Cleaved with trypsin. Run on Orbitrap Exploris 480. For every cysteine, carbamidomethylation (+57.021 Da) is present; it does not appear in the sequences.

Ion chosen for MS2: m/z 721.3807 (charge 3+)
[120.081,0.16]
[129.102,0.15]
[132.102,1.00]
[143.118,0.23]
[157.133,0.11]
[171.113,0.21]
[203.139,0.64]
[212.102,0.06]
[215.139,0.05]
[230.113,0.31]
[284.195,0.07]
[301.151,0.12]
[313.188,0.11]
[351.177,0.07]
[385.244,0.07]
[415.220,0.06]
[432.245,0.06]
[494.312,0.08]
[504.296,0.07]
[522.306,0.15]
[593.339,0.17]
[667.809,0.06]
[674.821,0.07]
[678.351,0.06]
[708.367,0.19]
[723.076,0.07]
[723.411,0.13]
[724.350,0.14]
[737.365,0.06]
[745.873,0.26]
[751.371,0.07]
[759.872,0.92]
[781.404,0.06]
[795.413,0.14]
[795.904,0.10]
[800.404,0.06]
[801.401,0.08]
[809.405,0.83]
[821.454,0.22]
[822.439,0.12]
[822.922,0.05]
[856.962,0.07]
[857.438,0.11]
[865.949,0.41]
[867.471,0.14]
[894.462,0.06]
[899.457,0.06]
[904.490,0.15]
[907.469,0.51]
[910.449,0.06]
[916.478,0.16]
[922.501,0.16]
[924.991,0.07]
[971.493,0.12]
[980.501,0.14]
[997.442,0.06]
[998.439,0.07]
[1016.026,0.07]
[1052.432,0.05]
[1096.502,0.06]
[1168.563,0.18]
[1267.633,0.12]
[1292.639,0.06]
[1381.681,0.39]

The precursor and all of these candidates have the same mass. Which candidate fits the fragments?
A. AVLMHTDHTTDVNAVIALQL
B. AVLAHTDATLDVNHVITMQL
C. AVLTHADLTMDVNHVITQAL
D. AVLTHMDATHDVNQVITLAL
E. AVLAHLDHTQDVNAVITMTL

Chosen: C (AVLTHADLTMDVNHVITQAL).

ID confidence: 99%
Fragment ions:
- 132.102: y1
- 759.872: b14^2
- 809.405: b15^2
- 203.139: y2
- 907.469: b17-18^2
- 865.949: b16^2
- 1381.681: b13
- 230.113: internal TQ
- 143.118: a2
- 821.454: b8
- 171.113: b2
- 708.367: b7
- 1168.563: b11
- 593.339: b6
- 916.478: b17^2
- 922.501: b9
- 522.306: b5
- 904.490: b9-18
- 980.501: b18^2
- 1267.633: b12
- 971.493: b18-18^2
- 301.151: internal TQA
- 313.188: y3-18
- 857.438: b16-17^2
- 494.312: a5
- 284.195: b3
- 504.296: b5-18
- 351.177: internal VNH
- 1016.026: b19^2
- 385.244: b4
- 415.220: y4-17
- 800.404: b15-18^2
- 212.102: internal TQ-18
- 432.245: y4
- 215.139: internal LT